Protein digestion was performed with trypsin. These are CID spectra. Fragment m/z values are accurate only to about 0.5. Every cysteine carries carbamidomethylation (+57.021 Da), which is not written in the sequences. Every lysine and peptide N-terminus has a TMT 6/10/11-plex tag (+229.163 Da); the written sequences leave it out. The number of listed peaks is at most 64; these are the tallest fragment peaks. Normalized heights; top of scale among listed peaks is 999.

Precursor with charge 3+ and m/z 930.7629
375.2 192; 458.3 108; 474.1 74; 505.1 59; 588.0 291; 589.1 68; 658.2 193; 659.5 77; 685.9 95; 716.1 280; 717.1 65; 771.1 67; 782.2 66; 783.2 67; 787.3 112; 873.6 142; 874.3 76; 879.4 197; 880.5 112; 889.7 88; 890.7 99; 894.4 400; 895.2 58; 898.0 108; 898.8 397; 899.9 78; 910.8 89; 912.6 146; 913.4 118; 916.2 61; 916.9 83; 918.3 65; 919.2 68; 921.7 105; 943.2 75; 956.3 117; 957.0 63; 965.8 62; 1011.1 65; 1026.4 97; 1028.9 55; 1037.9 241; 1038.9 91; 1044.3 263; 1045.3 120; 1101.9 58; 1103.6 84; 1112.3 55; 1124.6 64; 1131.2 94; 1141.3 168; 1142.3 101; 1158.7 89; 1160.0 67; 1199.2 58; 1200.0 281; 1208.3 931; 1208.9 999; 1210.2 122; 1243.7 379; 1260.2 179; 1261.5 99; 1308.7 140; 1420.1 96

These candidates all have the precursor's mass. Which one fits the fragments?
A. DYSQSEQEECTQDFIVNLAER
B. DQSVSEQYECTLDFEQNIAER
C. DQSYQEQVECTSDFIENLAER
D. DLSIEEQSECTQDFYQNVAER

Select D (DLSIEEQSECTQDFYQNVAER). Matched b and y fragment ions: 2 for A, 4 for B, 2 for C and 16 for D.

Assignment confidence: confident, 99%
Fragment ions: y3 (375.2) | y4 (474.1) | y5 (588.0) | y6 (716.1) | y7 (879.4) | y9 (1141.3) | y11^2 (685.9) | b4 (658.2) | b5 (787.3) | b6 (916.2) | b7 (1044.3) | b8 (1131.2) | b14^2 (956.3) | b15^2 (1037.9) | b16^2 (1101.9) | b18^2 (1208.9) | b19^2 (1243.7) | b20^2 (1308.7) | b15-18^2 (1028.9) | y14^2 or b13-18^2 (873.6) | y8 or b7-18 (1026.4) | b17^2 or y19-17^2 (1158.7) | y5 13C (589.1) | y6 13C (717.1) | y7 13C (880.5) | b7 13C (1045.3) | y9 13C (1142.3)